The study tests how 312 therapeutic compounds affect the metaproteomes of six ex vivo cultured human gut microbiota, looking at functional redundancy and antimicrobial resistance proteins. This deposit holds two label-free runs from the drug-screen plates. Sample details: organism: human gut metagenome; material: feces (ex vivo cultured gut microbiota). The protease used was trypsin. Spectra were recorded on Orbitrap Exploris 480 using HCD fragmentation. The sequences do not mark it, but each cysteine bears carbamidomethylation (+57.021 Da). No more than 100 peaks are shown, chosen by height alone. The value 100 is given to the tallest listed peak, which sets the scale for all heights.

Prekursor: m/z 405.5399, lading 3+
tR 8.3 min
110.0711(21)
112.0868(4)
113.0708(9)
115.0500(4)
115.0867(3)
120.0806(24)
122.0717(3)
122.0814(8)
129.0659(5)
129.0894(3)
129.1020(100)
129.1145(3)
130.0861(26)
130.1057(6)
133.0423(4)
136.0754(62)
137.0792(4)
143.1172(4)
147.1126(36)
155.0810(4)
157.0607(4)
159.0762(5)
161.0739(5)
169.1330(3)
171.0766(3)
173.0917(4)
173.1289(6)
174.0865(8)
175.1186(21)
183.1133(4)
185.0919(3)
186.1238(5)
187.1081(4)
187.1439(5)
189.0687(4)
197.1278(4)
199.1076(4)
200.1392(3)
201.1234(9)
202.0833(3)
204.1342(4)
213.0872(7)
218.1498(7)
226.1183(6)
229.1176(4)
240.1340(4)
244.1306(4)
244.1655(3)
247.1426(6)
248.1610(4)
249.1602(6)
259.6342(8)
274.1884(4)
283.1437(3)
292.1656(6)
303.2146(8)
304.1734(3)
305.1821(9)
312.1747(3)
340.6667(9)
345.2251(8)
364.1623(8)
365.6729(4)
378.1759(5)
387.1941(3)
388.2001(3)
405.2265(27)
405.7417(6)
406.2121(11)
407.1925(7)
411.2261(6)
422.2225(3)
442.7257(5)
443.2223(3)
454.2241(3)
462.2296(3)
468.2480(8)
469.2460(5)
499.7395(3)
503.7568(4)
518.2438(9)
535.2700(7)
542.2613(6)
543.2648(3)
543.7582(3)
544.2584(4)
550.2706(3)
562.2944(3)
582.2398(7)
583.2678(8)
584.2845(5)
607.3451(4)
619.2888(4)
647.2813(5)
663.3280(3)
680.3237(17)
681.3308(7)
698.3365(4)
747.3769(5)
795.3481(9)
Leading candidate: KYKDPDYSAK
Probability correct: 0.99
Modifications: none | Chemical formula: C55H83N13O18 | Calculated mass: 1213.5979 Da | Explained intensity: 45% | Cleavages seen: 9 of 9 | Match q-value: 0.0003 | Neutral mass: 1213.598 Da
What each peak is: 147.1126 (y1) | 218.1498 (y2) | 305.1821 (y3) | 468.2480 (y4) | 583.2678 (y5) | 680.3237 (y6) | 340.6667 (y6^2) | 795.3481 (y7) | 462.2296 (y8^2) | 543.7582 (y9^2) | 292.1656 (b2) | 129.1020 (y1-H2O) | 130.0861 (y1-NH3) | 200.1392 (y2-H2O) | 201.1234 (y2-NH3) | 259.6342 (b4-NH3^2) | 365.6729 (b6-NH3^2) | 407.1925 (int YKD) | 136.0754 (immonium Y) | 130.1057 (y1-H2O iso1) | 137.0792 (immonium Y iso1) | 544.2584 (y9^2 iso1) | 681.3308 (y6 iso1)